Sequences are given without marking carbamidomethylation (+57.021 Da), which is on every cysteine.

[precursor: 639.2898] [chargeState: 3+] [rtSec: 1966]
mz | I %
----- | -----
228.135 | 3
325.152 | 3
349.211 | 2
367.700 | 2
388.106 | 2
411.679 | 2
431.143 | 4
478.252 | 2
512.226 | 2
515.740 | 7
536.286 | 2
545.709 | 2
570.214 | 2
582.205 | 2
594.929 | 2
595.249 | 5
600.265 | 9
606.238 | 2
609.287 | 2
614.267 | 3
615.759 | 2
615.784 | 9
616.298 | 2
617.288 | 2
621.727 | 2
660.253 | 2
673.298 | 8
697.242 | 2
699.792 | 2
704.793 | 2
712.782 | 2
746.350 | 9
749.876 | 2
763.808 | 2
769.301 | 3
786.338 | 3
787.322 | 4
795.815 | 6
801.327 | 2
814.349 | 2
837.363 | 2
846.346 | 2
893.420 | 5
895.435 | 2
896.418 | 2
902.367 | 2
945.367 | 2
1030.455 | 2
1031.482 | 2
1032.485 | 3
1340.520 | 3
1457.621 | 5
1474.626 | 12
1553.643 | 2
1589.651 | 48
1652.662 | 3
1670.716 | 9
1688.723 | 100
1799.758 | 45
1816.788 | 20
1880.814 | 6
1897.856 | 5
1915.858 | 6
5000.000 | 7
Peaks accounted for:
228.135 → b2
349.211 → y3
431.143 → int(DEDA)
478.252 → y4
512.226 → b9++
515.740 → y8++
609.287 → y5
615.784 → y10++
673.298 → y11++
746.350 → y6
786.338 → y13-H2O++
893.420 → y7
1457.621 → y12-NH3
1474.626 → y12
1589.651 → y13
1670.716 → y14-H2O
1688.723 → y14
1799.758 → y15-NH3
1816.788 → y15
1915.858 → prec
What it could be:
  VQVDEDAEHFHMETTK - very high
Modifications: none; Formula: C81H122N22O30S; Precursor error: +3.0 ppm; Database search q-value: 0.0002

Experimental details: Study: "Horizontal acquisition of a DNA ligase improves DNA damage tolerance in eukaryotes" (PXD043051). The sample under study is from Adineta vaga. Recorded for this sample: material: whole animal soluble protein extract. The digesting enzyme was trypsin. MS instrument: timsTOF Pro.